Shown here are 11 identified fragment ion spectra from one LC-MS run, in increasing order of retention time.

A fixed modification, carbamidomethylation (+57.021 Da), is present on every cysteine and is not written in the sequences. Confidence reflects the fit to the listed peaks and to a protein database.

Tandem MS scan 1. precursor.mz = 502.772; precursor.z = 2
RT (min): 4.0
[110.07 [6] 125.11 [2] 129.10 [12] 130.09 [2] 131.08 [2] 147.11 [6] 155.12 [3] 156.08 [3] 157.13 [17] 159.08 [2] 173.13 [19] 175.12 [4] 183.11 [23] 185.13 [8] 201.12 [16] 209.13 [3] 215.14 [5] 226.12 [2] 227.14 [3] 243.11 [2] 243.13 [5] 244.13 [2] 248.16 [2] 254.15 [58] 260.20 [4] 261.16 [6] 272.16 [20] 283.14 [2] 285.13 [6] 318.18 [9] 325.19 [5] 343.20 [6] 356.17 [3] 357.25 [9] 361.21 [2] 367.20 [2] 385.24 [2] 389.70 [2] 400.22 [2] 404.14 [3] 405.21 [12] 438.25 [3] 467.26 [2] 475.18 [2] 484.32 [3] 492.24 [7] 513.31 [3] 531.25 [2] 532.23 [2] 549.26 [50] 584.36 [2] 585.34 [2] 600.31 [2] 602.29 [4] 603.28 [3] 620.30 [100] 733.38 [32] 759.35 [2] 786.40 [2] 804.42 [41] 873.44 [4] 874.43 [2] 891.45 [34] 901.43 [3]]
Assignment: LSAIAGSSGNK
ID confidence: 0.99
Modified residues: none
Calculated monoisotopic mass: 1003.5298 Da
Bond coverage: 10 of 10
Assigned peaks: y7 at 620.30, b3-H2O at 254.15, y6 at 549.26, y9 at 804.42, y10 at 891.45, y8 at 733.38, b2-H2O at 183.11, b3 at 272.16, a2 at 173.13, internal AI-CO at 157.13, b2 at 201.12, y1-H2O at 129.10, y4 at 405.21, y3 at 318.18, a4 at 357.25, internal AI at 185.13, y5 at 492.24, internal SAIA at 343.20, y2 at 261.16, y1 at 147.11, y10-H2O at 873.44, y7-H2O at 602.29, y7-NH3 at 603.28, y6-H2O at 531.25, y10-NH3 at 874.43, y8(2+) at 367.20, y2-NH3 at 244.13, internal SA-CO at 131.08, b4 at 385.24, internal SA at 159.08, y1-NH3 at 130.09

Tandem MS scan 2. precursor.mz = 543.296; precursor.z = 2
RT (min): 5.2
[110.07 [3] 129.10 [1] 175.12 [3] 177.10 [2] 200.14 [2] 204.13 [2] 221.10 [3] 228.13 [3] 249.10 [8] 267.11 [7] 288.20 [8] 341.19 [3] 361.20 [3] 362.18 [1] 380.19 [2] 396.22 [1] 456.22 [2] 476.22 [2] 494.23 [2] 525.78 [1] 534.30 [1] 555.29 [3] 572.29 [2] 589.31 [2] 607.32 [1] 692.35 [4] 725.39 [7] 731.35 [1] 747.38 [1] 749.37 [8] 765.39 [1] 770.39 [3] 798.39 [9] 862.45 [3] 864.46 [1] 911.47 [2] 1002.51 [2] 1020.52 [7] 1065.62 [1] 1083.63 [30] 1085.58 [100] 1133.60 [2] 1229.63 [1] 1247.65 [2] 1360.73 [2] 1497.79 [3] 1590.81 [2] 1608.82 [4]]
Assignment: GFRPNPELR
ID confidence: 0.90
Modified residues: none
Calculated monoisotopic mass: 1084.5778 Da
Bond coverage: 4 of 8
Assigned peaks: precursor at 1085.58, b7 at 798.39, y2 at 288.20, y6 at 725.39, y1 at 175.12, b3 at 361.20, a7 at 770.39, b8 at 911.47, b5 at 572.29, a2 at 177.10, y7-NH3 at 864.46

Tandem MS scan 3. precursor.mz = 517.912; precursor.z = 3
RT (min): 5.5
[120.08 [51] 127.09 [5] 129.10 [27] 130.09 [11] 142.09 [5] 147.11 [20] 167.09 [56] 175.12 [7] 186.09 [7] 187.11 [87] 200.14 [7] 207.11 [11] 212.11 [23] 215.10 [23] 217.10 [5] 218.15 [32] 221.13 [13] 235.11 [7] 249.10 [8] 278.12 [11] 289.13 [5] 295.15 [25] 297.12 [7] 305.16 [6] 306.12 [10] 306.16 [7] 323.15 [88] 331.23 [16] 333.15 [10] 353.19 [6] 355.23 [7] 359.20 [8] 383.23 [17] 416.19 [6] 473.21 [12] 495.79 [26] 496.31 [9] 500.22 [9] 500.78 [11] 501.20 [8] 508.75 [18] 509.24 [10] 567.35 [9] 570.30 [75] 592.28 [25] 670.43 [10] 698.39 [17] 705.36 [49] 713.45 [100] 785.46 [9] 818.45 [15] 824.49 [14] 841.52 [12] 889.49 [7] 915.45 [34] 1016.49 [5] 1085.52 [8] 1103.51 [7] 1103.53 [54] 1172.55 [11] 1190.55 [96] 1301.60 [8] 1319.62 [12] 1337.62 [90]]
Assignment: DVFSSTGCKPNPSR
ID confidence: 0.99
Modified residues: only the fixed ones
Calculated monoisotopic mass: 1550.7147 Da
Bond coverage: 9 of 13
Assigned peaks: y11 at 1190.55, y12 at 1337.62, a2 at 187.11, y5 at 570.30, y10 at 1103.53, imm(F) at 120.08, y8 at 915.45, b2 at 215.10, y9(2+) at 508.75, y6 at 698.39, y12-H2O at 1319.62, y11-H2O at 1172.55, internal FS-CO at 207.11, internal CKPN at 500.22, y10-H2O at 1085.52, y3 at 359.20, internal FS at 235.11, y1 at 175.12, y9 at 1016.49, internal CK at 289.13, internal FS-H2O at 217.10

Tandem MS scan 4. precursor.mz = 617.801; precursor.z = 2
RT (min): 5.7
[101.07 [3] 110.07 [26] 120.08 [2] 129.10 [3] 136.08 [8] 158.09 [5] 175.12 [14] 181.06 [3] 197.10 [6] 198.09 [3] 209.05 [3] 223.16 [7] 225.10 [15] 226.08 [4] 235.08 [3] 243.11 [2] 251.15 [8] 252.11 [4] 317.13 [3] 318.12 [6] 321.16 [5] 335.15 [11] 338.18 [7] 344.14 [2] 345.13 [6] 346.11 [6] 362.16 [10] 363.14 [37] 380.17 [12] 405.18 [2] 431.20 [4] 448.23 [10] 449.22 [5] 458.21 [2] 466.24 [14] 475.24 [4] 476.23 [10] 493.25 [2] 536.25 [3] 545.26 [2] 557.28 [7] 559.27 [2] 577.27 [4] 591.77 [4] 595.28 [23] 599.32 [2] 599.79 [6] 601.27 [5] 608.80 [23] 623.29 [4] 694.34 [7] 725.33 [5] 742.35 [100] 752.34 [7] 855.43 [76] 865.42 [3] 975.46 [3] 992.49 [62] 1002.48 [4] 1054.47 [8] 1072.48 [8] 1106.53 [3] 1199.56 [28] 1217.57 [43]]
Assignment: QNHLFEQYR
ID confidence: 0.99
Modified residues: none
Calculated monoisotopic mass: 1233.5891 Da
Bond coverage: 8 of 8
Assigned peaks: y5 at 742.35, y6 at 855.43, y7 at 992.49, b3-NH3 at 363.14, imm(H) at 110.07, y4 at 595.28, precursor-H2O(2+) at 608.80, b2-H2O at 225.10, y1 at 175.12, y3 at 466.24, b3 at 380.17, y3-H2O at 448.23, b4-NH3 at 476.23, b3-H2O at 362.16, imm(Y) at 136.08, internal HL at 251.15, internal HL-CO at 223.16, y2 at 338.18, b6-NH3 at 752.34, y5-NH3 at 725.33, y2-NH3 at 321.16, y1-NH3 at 158.09, b7(2+) at 449.22, internal NH at 252.11, b2-NH3 at 226.08, b4-H2O at 475.24, y4-H2O at 577.27, b5-NH3 at 623.29, a1 at 101.07, y8 at 1106.53, y7-NH3 at 975.46, internal FEQ at 405.18, b2 at 243.11, y8-NH3(2+) at 545.26, imm(F) at 120.08, b4 at 493.25

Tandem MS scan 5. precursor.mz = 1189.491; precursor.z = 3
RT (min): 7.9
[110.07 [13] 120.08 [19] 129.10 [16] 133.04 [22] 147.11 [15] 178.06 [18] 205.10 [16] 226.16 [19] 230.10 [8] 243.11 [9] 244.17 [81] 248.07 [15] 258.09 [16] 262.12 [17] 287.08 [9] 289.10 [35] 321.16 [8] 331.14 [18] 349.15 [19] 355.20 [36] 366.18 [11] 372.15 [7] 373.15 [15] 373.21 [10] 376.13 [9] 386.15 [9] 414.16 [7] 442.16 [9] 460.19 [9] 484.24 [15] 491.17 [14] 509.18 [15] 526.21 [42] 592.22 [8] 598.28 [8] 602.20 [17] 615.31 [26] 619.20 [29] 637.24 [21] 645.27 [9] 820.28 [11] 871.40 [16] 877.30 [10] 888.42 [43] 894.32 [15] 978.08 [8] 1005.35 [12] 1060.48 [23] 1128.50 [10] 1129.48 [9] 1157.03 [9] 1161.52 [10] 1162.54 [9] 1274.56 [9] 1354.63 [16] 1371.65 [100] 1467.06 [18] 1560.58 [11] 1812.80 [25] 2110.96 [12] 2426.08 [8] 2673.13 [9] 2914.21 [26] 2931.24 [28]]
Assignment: FGGSCQPCSCNSNGQLGSCHPLTGDCINQEPK
ID confidence: 0.99
Modified residues: only the fixed ones
Calculated monoisotopic mass: 3565.4537 Da
Bond coverage: 17 of 31
Assigned peaks: y12 at 1371.65, y2 at 244.17, y7 at 888.42, y3-H2O at 355.20, internal CQ at 289.10, y5 at 615.31, y16 at 1812.80, y9 at 1060.48, imm(C(cam)) at 133.04, b6 at 637.24, b4 at 349.15, y2-H2O at 226.16, imm(F) at 120.08, b4-H2O at 331.14, b3 at 262.12, y12-NH3 at 1354.63, internal PC at 258.09, y1-H2O at 129.10, b2 at 205.10, y7-NH3 at 871.40, b5 at 509.18, b8 at 894.32, y4-NH3 at 484.24, y1 at 147.11, internal SC at 248.07, b5-H2O at 491.17, imm(H) at 110.07, y19 at 2110.96, y10 at 1161.52, b8-NH3 at 877.30, y3 at 373.21, y24 at 2673.13, internal NQ at 243.11, internal SCQ at 376.13, a4 at 321.16, y5-NH3 at 598.28, y22 at 2426.08, internal PC-CO at 230.10

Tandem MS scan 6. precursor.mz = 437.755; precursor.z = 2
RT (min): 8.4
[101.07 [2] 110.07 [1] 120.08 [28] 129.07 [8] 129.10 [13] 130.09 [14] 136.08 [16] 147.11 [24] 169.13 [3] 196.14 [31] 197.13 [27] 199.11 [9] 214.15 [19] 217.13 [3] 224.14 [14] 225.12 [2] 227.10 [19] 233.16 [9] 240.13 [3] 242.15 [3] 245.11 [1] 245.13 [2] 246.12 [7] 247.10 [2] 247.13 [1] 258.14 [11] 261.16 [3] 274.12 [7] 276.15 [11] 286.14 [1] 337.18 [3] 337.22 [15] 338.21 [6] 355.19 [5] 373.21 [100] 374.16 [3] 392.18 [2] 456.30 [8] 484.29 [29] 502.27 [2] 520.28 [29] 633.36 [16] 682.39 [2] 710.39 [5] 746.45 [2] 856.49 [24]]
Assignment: QILFPEK
ID confidence: 0.99
Modified residues: none
Calculated monoisotopic mass: 873.4960 Da
Bond coverage: 6 of 6
Assigned peaks: y3 at 373.21, y4 at 520.28, b4-H2O at 484.29, imm(F) at 120.08, y1 at 147.11, a2 at 214.15, internal PE at 227.10, y5 at 633.36, b3-H2O at 337.22, b2-H2O at 224.14, y1-NH3 at 130.09, y1-H2O at 129.10, y2-H2O at 258.14, y2 at 276.15, internal LF-CO at 233.16, internal PE-CO at 199.11, b3-NH3 at 338.21, y3-H2O at 355.19, b6-H2O at 710.39, b2 at 242.15, internal LF at 261.16, internal FP-CO at 217.13, a1 at 101.07, b2-NH3 at 225.12, y6 at 746.45, internal FP at 245.13

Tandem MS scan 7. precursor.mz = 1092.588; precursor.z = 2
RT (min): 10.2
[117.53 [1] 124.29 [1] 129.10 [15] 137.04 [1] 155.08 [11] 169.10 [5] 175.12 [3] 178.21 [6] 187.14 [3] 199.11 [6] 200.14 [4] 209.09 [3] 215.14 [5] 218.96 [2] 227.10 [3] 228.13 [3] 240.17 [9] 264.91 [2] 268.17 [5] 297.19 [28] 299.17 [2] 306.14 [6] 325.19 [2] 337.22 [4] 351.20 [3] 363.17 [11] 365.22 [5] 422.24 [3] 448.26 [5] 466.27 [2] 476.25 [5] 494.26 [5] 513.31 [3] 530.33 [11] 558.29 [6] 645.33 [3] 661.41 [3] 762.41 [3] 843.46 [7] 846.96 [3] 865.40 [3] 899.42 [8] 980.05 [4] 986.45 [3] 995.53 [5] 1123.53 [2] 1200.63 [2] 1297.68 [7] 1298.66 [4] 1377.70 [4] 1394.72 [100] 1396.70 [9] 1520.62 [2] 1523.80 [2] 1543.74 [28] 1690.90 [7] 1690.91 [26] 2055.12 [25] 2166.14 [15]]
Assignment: EPPGLPAKPPASAQPTDELLR
ID confidence: 0.90
Modified residues: none
Calculated monoisotopic mass: 2183.1586 Da
Bond coverage: 9 of 20
Assigned peaks: y13 at 1394.72, internal PAK at 297.19, y16 at 1690.91, y20 at 2055.12, b4-H2O at 363.17, y4 at 530.33, internal PG at 155.08, y7 at 843.46, y12 at 1297.68, a2 at 199.11, b3-H2O at 306.14, b5 at 494.26, internal PA at 169.10, b5-H2O at 476.25, internal PGL at 268.17, internal PPGL at 365.22, y13-NH3 at 1377.70, internal AK at 200.14, y1 at 175.12, y4-NH3 at 513.31, b2 at 227.10, b2-H2O at 209.09, a5 at 466.27, y11 at 1200.63

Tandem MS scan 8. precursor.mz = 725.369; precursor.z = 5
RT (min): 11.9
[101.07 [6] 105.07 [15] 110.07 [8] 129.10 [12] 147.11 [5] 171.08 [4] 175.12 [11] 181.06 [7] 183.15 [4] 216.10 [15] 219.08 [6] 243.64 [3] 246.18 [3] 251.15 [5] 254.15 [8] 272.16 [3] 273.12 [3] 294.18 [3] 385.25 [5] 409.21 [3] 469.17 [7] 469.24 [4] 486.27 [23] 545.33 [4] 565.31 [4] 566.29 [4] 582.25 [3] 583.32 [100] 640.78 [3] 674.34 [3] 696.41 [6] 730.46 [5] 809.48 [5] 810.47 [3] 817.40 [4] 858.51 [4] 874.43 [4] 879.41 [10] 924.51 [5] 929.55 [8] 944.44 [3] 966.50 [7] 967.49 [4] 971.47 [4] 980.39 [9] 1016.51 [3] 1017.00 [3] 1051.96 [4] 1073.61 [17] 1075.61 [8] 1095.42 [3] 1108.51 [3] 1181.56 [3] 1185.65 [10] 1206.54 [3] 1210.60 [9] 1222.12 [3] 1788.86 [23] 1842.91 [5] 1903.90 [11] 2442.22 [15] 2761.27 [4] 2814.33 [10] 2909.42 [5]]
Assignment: SQGTLIIHSEDPLTVKDPICAHGNDDLLPPVDR
ID confidence: 0.90
Modified residues: only the fixed ones
Calculated monoisotopic mass: 3621.8097 Da
Bond coverage: 14 of 32
Assigned peaks: y5 at 583.32, y16 at 1788.86, y4 at 486.27, y22 at 2442.22, b2 at 216.10, y1 at 175.12, y17 at 1903.90, b26 at 2814.33, y11 at 1210.60, internal GTL-H2O at 254.15, imm(H) at 110.07, b18(2+) at 966.50, internal HSED at 469.17, y6 at 696.41, imm(Q) at 101.07, internal IH at 251.15, y7 at 809.48, b27-H2O at 2909.42, internal GTLI at 385.25, y8 at 924.51, y5-NH3 at 566.29, y5-H2O at 565.31, b5-H2O at 469.24, internal PPV at 294.18, y4(2+) at 243.64, y12(2+) at 674.34, internal PPVD at 409.21, b3 at 273.12, internal GTL at 272.16

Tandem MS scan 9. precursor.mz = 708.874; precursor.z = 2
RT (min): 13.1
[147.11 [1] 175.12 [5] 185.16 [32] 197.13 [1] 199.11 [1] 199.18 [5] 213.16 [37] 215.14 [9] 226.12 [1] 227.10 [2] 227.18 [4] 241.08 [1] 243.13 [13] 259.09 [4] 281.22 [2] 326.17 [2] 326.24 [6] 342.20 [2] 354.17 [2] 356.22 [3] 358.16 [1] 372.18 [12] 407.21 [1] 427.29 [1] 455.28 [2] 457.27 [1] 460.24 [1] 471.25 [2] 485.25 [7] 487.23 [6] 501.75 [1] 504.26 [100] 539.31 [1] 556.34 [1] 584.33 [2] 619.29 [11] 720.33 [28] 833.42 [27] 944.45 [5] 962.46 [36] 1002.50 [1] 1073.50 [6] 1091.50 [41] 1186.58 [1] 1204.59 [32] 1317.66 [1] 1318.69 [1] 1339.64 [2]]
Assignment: VLLEELTDPTMR
ID confidence: 0.99
Modified residues: none
Calculated monoisotopic mass: 1415.7330 Da
Bond coverage: 10 of 11
Assigned peaks: y4 at 504.26, y9 at 1091.50, b2 at 213.16, y8 at 962.46, y10 at 1204.59, a2 at 185.16, y6 at 720.33, y7 at 833.42, internal LE at 243.13, internal LEE at 372.18, y5 at 619.29, internal LT at 215.14, b3 at 326.24, y9-H2O at 1073.50, y4-NH3 at 487.23, y1 at 175.12, internal LL-CO at 199.18, y8-H2O at 944.45, internal LL at 227.18, internal EE at 259.09, internal LLE at 356.22, b4 at 455.28, b5 at 584.33, internal LEE-H2O at 354.17, y3 at 407.21, a4 at 427.29, internal LT-H2O at 197.13, y11 at 1317.66, a5 at 556.34, internal EE-H2O at 241.08, internal PT at 199.11, y10-H2O at 1186.58

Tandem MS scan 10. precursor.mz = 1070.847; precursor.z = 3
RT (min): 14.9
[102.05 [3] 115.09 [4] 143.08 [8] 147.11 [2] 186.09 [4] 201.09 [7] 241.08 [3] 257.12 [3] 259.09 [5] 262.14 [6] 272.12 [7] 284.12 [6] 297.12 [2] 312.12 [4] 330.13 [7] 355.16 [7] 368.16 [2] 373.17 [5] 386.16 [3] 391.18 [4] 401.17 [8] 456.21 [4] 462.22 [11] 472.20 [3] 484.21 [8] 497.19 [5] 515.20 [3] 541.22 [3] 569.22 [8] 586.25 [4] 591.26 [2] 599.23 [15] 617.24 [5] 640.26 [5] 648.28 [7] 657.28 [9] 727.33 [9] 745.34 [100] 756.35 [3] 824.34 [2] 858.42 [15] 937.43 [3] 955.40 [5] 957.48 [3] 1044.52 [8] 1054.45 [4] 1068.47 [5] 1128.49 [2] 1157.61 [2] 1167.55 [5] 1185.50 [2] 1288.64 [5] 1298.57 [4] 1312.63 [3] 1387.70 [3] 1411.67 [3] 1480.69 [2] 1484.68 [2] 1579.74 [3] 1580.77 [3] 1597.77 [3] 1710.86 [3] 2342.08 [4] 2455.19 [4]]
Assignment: AAEEANAVLGLDTQGDHMVMLSVIPGEAEDK
ID confidence: 0.99
Modified residues: none
Calculated monoisotopic mass: 3209.5220 Da
Bond coverage: 21 of 30
Assigned peaks: y7 at 745.34, y8 at 858.42, internal PGEAED at 599.23, y4 at 462.22, y7-H2O at 727.33, b7 at 657.28, internal PGEAE at 484.21, b6-NH3 at 569.22, b4 at 401.17, y10 at 1044.52, b2 at 143.08, b3 at 272.12, internal AEE at 330.13, internal AE at 201.09, y6 at 648.28, internal PGEA at 355.16, y2 at 262.14, internal PGE at 284.12, y7(2+) at 373.17, internal EE at 259.09, b7-NH3 at 640.26, y12 at 1288.64, internal AEE-H2O at 312.12, a2 at 115.09, y23 at 2455.19, internal AN at 186.09, y22 at 2342.08, y3 at 391.18, b6 at 586.25, y13 at 1387.70, internal ANA at 257.12, b8 at 756.35, internal EE-H2O at 241.08, b5 at 472.20, imm(E) at 102.05, y9 at 957.48, internal EANA at 386.16, y1 at 147.11, y11 at 1157.61, y5 at 591.26

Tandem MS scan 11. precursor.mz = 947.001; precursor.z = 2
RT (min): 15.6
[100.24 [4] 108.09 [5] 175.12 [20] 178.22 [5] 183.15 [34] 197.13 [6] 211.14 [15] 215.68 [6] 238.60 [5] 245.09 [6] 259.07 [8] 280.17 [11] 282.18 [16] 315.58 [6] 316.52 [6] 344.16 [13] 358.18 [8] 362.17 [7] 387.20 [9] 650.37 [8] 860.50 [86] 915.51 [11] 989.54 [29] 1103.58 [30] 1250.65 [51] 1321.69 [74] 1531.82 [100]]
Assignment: ITM[+15.9949]PIAFNEPLSFLQR
ID confidence: 0.99
Modified residues: oxidation on M3
Calculated monoisotopic mass: 1891.9866 Da
Bond coverage: 7 of 15
Assigned peaks: y13 at 1531.82, y7 at 860.50, y11 at 1321.69, y10 at 1250.65, internal PI-CO at 183.15, y9 at 1103.58, y8 at 989.54, y1 at 175.12, internal PIA at 282.18, internal PI at 211.14, b3-H2O at 344.16, internal M[+15.9949]PI at 358.18, b3 at 362.17, b2-H2O at 197.13, internal M[+15.9949]P at 245.09

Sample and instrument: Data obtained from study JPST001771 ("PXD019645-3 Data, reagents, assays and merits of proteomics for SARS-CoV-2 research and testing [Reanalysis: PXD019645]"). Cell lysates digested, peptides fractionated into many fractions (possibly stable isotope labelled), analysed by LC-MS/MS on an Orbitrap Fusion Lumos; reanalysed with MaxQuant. Conditions of this sample: material: cells. Digested with trypsin. Instrument of acquisition: Orbitrap Fusion Lumos.